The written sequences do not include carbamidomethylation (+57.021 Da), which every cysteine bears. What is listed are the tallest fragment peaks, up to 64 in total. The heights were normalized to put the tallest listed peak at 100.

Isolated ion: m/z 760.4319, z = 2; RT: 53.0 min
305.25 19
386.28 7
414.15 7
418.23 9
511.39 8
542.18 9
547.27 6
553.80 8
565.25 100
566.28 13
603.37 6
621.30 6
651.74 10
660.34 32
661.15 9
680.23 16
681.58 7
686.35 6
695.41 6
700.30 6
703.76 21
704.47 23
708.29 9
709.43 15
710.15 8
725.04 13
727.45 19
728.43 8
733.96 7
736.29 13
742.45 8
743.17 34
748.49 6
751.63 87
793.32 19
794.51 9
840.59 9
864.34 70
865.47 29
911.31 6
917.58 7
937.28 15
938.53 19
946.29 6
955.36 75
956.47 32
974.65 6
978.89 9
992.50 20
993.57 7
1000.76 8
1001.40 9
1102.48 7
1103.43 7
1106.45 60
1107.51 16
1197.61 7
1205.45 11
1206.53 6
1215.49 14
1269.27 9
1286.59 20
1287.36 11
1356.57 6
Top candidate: ISNVNKALDFIASK (confidence 0.99)
Modified residues: none
Molecular formula: C68H114N18O21
Theoretical neutral mass: 1518.8406 Da
Precursor mass error: +5.7 ppm
Backbone bonds with an ion: 12 of 13
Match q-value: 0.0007
From protein: Alpha-actinin-1 (ACTN1, P12814)
Location: 90-103
Taxon: Homo sapiens
What each peak is: 305.25 (y3); 414.15 (b4); 418.23 (y4); 547.27 (y5-H2O); 553.80 (y10++); 565.25 (y5); 566.28 (y5 M+1); 603.37 (y11++); 660.34 (y12++); 680.23 (y6); 703.76 (y13++); 751.63 (parent-H2O++); 793.32 (y7); 794.51 (y7 M+1); 864.34 (y8); 865.47 (y8 M+1); 955.36 (b9); 956.47 (b9 M+1); 992.50 (y9); 993.57 (y9 M+1); 1102.48 (b10); 1106.45 (y10); 1107.51 (y10 M+1); 1197.61 (b11-H2O); 1205.45 (y11); 1206.53 (y11 M+1); 1215.49 (b11); 1286.59 (b12); 1356.57 (b13-NH3)

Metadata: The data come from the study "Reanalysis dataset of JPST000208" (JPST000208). The sample under study is from Homo sapiens. The sample: material: cultured cells; health: colorectal cancer; mixed cell lines: SW480 (non-metastatic) and SW620 (metastatic). Digestion of the proteins employed trypsin. Note that the instrument was LTQ Orbitrap Velos. Low-resolution MS/MS; allow 0.5 m/z on fragment masses.